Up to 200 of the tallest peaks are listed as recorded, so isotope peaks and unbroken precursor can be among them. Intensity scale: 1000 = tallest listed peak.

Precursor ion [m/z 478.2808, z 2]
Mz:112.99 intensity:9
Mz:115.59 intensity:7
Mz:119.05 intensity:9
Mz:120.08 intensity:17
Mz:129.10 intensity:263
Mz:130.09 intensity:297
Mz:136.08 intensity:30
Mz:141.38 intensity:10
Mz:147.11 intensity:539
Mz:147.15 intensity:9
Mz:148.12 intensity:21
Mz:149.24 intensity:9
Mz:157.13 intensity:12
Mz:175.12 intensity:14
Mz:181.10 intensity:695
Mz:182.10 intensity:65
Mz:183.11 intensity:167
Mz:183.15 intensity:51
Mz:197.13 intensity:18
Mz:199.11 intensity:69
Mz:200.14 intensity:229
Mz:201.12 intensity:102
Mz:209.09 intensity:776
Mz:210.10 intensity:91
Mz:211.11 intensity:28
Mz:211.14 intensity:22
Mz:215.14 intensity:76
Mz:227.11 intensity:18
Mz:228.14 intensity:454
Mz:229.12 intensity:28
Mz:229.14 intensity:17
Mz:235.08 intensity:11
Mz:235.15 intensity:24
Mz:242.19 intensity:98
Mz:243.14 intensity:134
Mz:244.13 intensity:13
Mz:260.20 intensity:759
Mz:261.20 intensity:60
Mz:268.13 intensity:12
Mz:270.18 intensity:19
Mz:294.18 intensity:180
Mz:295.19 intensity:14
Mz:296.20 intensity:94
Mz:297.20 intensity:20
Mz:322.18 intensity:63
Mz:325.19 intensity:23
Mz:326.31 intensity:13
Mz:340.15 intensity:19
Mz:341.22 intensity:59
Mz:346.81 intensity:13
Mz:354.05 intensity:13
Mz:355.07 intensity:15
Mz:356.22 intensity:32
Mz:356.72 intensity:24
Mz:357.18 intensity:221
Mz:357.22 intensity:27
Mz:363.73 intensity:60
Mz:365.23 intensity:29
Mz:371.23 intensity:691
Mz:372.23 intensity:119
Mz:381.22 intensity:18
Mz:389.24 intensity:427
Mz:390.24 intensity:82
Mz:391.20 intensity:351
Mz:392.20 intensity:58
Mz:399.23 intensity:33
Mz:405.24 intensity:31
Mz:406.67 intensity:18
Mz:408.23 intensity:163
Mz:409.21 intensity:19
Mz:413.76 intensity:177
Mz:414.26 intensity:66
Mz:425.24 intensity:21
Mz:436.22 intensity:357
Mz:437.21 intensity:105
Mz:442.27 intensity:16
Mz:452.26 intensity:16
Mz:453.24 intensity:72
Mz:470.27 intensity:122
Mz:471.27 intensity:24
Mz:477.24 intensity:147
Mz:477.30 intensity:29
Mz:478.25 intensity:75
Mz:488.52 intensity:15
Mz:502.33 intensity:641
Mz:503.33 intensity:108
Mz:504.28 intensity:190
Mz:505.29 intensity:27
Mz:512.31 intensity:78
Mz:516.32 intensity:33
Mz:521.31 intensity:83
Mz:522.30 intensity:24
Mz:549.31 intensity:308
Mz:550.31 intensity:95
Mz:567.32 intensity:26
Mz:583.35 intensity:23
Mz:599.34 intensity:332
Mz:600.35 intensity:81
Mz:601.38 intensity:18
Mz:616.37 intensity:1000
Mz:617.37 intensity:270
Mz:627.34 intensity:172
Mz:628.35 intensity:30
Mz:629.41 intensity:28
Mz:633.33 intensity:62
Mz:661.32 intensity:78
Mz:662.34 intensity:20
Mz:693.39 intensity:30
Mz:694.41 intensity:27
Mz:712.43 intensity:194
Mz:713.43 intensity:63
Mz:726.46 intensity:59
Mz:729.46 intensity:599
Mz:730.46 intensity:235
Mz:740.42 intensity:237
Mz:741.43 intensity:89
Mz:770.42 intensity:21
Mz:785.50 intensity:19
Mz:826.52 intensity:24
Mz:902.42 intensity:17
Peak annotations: 147.11 = y1; 260.20 = y2; 389.24 = y3; 502.33 = y4; 616.37 = y5; 729.46 = y6; 365.23 = y6²⁺; 826.52 = y7; 413.76 = y7²⁺; 227.11 = b2; 567.32 = b5; 129.10 = y1-H2O; 130.09 = y1-NH3; 242.19 = y2-H2O; 371.23 = y3-H2O; 599.34 = y5-NH3; 712.43 = y6-NH3; 356.72 = y6-NH3²⁺; 405.24 = y7-NH3²⁺; 209.09 = b2-H2O; 322.18 = b3-H2O; 436.22 = b4-H2O; 437.21 = b4-NH3; 549.31 = b5-H2O; 199.11 = a2; 183.15 = int. PL-CO; 200.14 = int. LN-CO; 211.14 = int. PL; 215.14 = int. IE-CO; 228.14 = int. LN; 243.14 = int. IE; 325.19 = int. PLN; 341.22 = int. LNI; 356.22 = int. IEL; 357.18 = int. NIE; 470.27 = int. LNIE; 148.12 = y1 isotope; 210.10 = b2-H2O isotope; 229.14 = int. LN isotope; 261.20 = y2 isotope; 372.23 = y3-H2O isotope; 390.24 = y3 isotope; 414.26 = y7²⁺ isotope; 471.27 = int. LNIE isotope; 503.33 = y4 isotope; 550.31 = b5-H2O isotope; 600.35 = y5-NH3 isotope; 617.37 = y5 isotope; 713.43 = y6-NH3 isotope; 730.46 = y6 isotope
Assignment: EPLNIELK
Conf.: 99%
Could also be: none
PTMs: none
Chemical formula: C43H74N10O14
Monoisotopic mass: 954.5386 Da
Precursor mass error: +8.8 ppm
Backbone bonds with an ion: 7 of 7
Protein: Zinc finger B-box domain-containing protein 1 (ZBBX, A8MT70)

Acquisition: The sample comes from Homo sapiens. The proteins had been digested by trypsin. MS2 fragmentation method: HCD.